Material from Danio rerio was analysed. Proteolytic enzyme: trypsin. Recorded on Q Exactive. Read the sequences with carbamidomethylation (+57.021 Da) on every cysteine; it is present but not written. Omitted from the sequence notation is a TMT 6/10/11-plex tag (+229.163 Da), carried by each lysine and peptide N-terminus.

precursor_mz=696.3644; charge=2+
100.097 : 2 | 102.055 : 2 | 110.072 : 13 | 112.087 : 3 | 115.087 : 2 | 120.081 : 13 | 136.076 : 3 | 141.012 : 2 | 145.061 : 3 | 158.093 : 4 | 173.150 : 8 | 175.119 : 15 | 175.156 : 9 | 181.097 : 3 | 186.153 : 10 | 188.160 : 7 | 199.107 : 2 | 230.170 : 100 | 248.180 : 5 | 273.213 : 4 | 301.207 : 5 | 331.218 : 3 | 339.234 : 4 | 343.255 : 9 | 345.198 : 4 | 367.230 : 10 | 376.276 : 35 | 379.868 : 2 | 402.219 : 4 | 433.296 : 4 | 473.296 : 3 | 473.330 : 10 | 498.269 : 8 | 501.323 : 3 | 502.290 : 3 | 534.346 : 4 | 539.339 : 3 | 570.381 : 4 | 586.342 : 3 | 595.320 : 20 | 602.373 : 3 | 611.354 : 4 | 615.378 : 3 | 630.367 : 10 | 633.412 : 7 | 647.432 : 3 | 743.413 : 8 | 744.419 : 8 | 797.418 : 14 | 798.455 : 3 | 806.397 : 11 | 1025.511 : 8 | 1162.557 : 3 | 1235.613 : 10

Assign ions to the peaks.
Imm-H 110.072
Imm-R-NH3 112.087
Imm-F 120.081
y1-NH3+ 158.093
y1+ 175.119
whole tag 230.170
a1+ 339.234
b1+ 367.230
b2+ 498.269
y5+ 595.320
b3+ 611.354
b5+ 797.418
y9+ 1025.511

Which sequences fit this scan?
HMLADVFSSR, 99%

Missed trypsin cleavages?
The peptide contains none.

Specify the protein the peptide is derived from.
Translin-associated protein X (tsnax, Q4V8Z1), residues 261 to 270.

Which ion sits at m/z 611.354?
For m/z 611.354, the assignment is b3+: the first 3 residues (HML), charge 1+.